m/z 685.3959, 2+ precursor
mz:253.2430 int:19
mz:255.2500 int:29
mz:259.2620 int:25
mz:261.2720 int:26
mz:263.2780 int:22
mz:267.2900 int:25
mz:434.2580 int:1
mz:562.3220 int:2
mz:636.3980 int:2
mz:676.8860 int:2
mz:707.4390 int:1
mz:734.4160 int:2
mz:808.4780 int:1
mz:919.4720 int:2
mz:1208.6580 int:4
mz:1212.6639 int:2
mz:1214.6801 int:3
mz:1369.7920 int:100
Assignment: (tmtpro)-EQTAGQK(tmtpro) (confidence 0.90)
Modified residues: a TMTpro tag on the N-terminus and a TMTpro tag on K7 | Formula: C46[13C]14H102N12[15N]4O19 | Precursor mass error: -6.3 ppm | Intensity explained: 41% | Observed mass: 1368.777 Da | Stretches of unproven order: G5-Q6
Fragment annotation: b1 434.2580, b2 562.3220, y3 636.3980, p-NH3++ 676.8860, y4 707.4390, y5 808.4780, b6 919.4720, p 1369.7920

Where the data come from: Origin (species): Cricetulus griseus. Recorded for this sample: run type: fraction series; strain: CHO-K1 GS; material: cells; extract: tryptic peptides, high pH reversed-phase fraction; fraction: fraction 2. Cleavage enzyme: trypsin. Instrument = timsTOF Pro.